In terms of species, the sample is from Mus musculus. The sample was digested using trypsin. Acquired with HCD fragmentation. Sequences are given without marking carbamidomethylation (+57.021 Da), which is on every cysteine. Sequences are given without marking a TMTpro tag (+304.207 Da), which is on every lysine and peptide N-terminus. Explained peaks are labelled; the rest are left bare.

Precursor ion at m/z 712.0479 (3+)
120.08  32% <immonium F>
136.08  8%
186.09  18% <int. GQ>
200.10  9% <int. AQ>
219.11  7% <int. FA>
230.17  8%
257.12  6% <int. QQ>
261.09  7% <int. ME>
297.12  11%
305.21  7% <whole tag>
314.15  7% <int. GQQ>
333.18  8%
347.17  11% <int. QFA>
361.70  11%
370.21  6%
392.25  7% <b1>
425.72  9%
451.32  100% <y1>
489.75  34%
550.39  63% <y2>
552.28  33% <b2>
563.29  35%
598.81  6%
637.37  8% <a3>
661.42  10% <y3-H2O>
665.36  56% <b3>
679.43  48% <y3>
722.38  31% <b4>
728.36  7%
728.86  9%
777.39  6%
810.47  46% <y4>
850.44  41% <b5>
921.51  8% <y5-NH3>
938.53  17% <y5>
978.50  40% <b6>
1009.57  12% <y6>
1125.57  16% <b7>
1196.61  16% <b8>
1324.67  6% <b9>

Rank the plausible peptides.
SCIGQQFAQMEVK
Conf.: confident

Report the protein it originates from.
Cholesterol 24-hydroxylase (Cyp46a1, Q9WVK8), residues 436 to 448.

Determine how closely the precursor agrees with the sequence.
Using the theoretical m/z of 712.0475, one obtains an error of +0.5 ppm.

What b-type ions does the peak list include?
b1, b2, b3, b4, b5, b6, b7, b8 and b9.